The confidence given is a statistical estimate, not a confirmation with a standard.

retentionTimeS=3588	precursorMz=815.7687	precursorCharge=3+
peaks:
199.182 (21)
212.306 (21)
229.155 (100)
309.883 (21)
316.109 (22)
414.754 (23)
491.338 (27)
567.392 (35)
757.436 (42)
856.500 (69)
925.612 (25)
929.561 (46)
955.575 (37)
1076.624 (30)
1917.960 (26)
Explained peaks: 229.155 -> y2 +PL, 567.392 -> b5, 929.561 -> b8 +YQA, 1076.624 -> b9 +F
Proposed peptides:
- VLLQLYQAFVEGDADLVEVNPL (60%)
Neutral mass: 2444.284 Da

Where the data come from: Sample: Ferrimicrobium acidiphilum DSM 19497. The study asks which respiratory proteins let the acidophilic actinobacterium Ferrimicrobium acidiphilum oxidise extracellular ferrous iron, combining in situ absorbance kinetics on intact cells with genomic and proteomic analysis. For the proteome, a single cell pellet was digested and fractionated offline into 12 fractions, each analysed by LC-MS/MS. The sample: strain: DSM 19497; material: cells. Cleaved with trypsin. Instrument = Orbitrap Fusion; fragmentation = HCD.